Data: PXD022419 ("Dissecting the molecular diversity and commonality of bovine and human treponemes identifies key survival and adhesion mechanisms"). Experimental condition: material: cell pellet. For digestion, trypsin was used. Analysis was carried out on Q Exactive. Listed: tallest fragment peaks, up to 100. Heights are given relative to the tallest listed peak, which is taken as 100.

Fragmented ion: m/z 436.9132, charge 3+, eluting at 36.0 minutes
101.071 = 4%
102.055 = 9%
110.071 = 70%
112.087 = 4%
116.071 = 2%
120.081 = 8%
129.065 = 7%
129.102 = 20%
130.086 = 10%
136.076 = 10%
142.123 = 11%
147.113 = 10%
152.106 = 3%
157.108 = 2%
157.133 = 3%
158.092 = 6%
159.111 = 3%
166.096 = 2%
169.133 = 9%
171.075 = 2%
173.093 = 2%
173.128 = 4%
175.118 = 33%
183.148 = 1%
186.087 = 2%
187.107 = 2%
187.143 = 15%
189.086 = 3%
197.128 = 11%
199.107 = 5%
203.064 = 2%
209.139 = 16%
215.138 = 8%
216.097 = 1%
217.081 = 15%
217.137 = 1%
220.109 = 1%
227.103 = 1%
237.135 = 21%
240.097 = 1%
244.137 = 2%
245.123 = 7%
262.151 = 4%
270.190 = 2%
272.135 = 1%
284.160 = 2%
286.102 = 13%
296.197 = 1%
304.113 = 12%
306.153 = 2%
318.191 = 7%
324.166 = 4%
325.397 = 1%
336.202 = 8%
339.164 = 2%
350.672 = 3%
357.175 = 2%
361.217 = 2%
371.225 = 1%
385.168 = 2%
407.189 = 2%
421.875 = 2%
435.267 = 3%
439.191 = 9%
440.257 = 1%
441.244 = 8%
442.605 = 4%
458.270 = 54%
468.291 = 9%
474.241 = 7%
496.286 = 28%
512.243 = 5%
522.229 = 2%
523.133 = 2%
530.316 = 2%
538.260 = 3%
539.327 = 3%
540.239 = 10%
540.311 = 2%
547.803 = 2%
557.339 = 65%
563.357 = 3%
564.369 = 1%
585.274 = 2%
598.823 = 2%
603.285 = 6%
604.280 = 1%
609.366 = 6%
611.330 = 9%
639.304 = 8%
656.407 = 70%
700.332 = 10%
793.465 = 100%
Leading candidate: ITDSVHVVPVSR
Match confidence: secure, 99%
Mods: none
Calculated monoisotopic mass: 1307.7197 Da
Precursor mass error: -1.5 ppm
Intensity explained: 68%
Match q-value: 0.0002
Neutral mass: 1307.718 Da
Residues whose order the peaks leave open: I1-T2, D3-V5
Fragment assignments: 175.12 is y1, 262.15 is y2, 361.22 is y3, 458.27 is y4, 557.34 is y5, 656.41 is y6, 793.47 is y7, 547.80 is y10++, 215.14 is b2, 157.11 is y1-H2O, 158.09 is y1-NH3, 244.14 is y2-H2O, 245.12 is y2-NH3, 440.26 is y4-H2O, 441.24 is y4-NH3, 539.33 is y5-H2O, 540.31 is y5-NH3, 197.13 is b2-H2O, 187.14 is a2, 159.11 is internal-SV-CO, 187.11 is internal-SV, 189.09 is internal-TD-CO, 203.06 is internal-DS, 209.14 is internal-VH-CO, 217.08 is internal-TD, 237.14 is internal-VH, 284.16 is internal-PVS, 286.10 is internal-TDS-H2O, 296.20 is internal-VVP, 304.11 is internal-TDS, 306.15 is internal-SVH-H2O, 324.17 is internal-SVH, 336.20 is internal-VHV, 435.27 is internal-VHVV, 439.19 is internal-DSVH, 110.07 is Imm-H, 112.09 is Imm-R-NH3
Likely co-fragmented peptide: RLPELPENANR, 3+, precursor 436.90. Ions: 270.19 is b2, 474.24 is y4, 496.29 is b4, 603.29 is y5, 609.37 is b5, 700.33 is y6